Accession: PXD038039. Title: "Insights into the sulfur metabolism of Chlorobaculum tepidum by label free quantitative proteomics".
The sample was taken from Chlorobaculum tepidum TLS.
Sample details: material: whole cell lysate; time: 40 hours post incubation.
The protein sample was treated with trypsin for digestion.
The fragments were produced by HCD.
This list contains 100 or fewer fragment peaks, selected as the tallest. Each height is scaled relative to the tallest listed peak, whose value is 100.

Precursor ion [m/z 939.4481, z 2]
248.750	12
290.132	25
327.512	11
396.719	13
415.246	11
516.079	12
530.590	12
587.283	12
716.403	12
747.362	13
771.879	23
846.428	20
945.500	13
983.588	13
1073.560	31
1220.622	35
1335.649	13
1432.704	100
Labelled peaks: 290.132 a2; 587.283 internal PDFGAV; 747.362 y6; 771.879 y14-H2O 2+; 846.428 y7; 945.500 y8; 1073.560 y10; 1220.622 y11; 1335.649 y12; 1432.704 y13
Rank 1: WMQPDFGAVVQEVTDR, fairly high, 90%
Modifications: none | Molecular formula: C83H124N22O26S | Monoisotopic mass: 1876.8778 Da | Precursor mass error: +2.1 ppm | Share of listed intensity explained: 75% | Backbone bonds with an ion: 7 of 15 | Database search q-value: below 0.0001 | Source protein: 2-isopropylmalate synthase (leuA-2, Q8KAP9) | Measured neutral mass: 1876.882 Da